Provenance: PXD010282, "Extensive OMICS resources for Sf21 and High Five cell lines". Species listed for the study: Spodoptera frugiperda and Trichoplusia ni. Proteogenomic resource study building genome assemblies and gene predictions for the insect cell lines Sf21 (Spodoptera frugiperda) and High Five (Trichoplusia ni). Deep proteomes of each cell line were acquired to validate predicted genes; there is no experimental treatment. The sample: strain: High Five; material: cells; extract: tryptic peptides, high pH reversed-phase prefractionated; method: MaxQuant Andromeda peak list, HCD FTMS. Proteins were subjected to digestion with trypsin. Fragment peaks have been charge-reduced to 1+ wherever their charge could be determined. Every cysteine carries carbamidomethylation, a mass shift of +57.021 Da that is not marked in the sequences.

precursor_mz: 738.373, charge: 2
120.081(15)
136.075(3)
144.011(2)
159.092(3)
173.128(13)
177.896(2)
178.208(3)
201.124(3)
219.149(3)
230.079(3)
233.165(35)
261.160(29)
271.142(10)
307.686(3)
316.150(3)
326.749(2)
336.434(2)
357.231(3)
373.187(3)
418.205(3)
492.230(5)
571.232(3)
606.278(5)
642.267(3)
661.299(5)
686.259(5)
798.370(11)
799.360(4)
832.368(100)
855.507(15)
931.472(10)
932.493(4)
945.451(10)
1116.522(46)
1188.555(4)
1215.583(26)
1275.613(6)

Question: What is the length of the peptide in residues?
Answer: 13 residues long.

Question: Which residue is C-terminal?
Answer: Lysine, i.e. K.

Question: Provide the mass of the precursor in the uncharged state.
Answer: 1474.731 Da, calculated as (m/z − 1.00728) × 2.

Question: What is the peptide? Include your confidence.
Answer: LFVGNLPENTEDK (prob. 99%)

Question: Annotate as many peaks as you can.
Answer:
  120.081 imm F
  233.165 a2
  261.160 b2
  271.142 internal VGN
  492.230 y4
  571.232 internal PENTE
  606.278 y5
  686.259 internal PENTED
  832.368 y7
  945.451 y8
  1116.522 y10
  1215.583 y11

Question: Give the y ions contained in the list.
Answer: y4, y5, y7, y8, y10 and y11.